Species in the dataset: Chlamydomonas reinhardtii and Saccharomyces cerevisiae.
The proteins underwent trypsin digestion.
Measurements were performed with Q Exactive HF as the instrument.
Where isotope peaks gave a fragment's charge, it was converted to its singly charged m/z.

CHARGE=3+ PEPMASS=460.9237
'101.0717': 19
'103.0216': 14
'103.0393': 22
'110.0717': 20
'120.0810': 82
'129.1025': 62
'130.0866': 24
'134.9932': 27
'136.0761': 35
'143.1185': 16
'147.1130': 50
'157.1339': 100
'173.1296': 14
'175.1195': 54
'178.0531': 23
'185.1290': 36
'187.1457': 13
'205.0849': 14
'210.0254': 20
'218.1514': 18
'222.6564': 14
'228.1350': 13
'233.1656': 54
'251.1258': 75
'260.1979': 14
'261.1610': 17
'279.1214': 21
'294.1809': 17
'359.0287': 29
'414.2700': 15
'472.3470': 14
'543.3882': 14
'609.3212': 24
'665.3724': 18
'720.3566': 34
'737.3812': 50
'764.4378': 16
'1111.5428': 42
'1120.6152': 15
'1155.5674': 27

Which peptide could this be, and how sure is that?
IFLNEVHNPVAK - high, 99%

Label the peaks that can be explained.
147.1130 is y1, 218.1514 is y2, 414.2700 is y4, 665.3724 is y6, 764.4378 is y7, 1120.6152 is y10, 261.1610 is b2, 129.1025 is y1-H2O, 130.0866 is y1-NH3, 609.3212 is b11-NH3(2+), 233.1656 is a2, 110.0717 is immonium H, 120.0810 is immonium F

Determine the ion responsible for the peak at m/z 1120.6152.
That peak, m/z 1120.6152, is y10: the last 10 residues (LNEVHNPVAK), charge 1+.

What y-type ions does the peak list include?
y1, y2, y4, y6, y7 and y10.

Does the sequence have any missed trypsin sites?
Zero.